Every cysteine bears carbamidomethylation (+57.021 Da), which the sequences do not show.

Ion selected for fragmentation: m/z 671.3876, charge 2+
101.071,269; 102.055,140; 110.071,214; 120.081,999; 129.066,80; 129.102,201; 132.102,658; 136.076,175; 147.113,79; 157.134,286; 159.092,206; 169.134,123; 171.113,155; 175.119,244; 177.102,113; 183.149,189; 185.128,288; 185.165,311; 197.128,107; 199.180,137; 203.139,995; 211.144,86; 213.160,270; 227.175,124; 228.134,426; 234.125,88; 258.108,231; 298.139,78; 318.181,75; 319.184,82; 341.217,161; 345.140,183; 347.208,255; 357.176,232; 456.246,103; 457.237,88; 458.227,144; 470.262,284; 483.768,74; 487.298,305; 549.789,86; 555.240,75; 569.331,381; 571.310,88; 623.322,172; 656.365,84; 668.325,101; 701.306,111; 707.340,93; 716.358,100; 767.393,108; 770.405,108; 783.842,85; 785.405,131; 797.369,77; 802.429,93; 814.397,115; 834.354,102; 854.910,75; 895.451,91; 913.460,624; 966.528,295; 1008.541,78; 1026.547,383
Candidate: IVQEVSEQLIAL
Estimated probability: 99%
Error: +4.1 ppm | Explained intensity: 46% | Bond coverage: 10 of 11 | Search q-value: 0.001 | Species: Nematostella vectensis | Termini: one end was not made by the enzyme
Annotated peaks: y1+ +L 132.102 | y2+ +A 203.139 | b2+ +IV 213.160 | b3+ +Q 341.217 | b4+ +E 470.262 | b5+ +V 569.331 | b6+ +S 656.365 | b7+ +E 785.405 | b8+ +Q 913.460 | b9+ +L 1026.547 | y2-H2O+ 185.128 | b7-H2O+ 767.393 | b8-H2O+ 895.451 | b9-H2O+ 1008.541 | a2+ 185.165 | internal SEQ 345.140 | internal VQE 357.176 | internal VQEV 456.246 | internal SEQL 458.227 | imm. Q 101.071 | imm. E 102.055

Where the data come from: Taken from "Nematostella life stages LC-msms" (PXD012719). The sample comes from Nematostella vectensis. Proteolysis was carried out with trypsin. MS instrument: Q Exactive | fragmentation: HCD.